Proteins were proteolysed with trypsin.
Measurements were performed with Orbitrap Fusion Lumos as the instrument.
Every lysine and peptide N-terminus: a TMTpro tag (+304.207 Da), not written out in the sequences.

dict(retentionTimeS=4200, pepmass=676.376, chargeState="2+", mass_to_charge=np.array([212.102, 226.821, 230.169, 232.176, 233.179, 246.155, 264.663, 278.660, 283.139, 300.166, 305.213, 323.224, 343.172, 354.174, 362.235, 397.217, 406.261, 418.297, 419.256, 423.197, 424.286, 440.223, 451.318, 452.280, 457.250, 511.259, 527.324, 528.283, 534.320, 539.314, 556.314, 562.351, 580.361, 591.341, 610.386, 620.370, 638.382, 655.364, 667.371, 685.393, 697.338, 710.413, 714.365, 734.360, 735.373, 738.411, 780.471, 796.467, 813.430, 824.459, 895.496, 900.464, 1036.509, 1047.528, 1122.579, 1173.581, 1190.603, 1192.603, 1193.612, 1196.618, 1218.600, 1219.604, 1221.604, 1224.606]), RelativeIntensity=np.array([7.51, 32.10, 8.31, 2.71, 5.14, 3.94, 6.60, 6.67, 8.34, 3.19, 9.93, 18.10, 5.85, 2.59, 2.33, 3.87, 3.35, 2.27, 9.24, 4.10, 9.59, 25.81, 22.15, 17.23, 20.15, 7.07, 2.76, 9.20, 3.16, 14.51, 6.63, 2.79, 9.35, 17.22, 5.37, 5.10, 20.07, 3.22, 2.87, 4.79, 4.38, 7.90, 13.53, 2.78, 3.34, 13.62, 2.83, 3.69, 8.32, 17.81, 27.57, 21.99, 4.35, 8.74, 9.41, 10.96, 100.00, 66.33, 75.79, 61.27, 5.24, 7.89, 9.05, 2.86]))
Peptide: FSVWAPNAR - firm, 99%
Modifications: only the fixed ones; Formula: C57[13C]7H95N15[15N]2O15; Explained intensity: 31%; Cleavages seen: 6 of 8; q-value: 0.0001; Neutral mass: 1350.737 Da
Peak annotations: 246.155: y2, 457.250: y4, 528.283: y5, 714.365: y6, 813.430: y7, 900.464: y8, 452.280: b1, 539.314: b2, 638.382: b3, 824.459: b4, 895.496: b5, 343.172: y3-NH3, 440.223: y4-NH3, 511.259: y5-NH3, 697.338: y6-NH3, 620.370: b3-H2O, 424.286: a1, 610.386: a3, 796.467: a4, 667.371: prec-H2O++, 283.139: internal APN, 354.174: internal APNA, 305.213: intact tag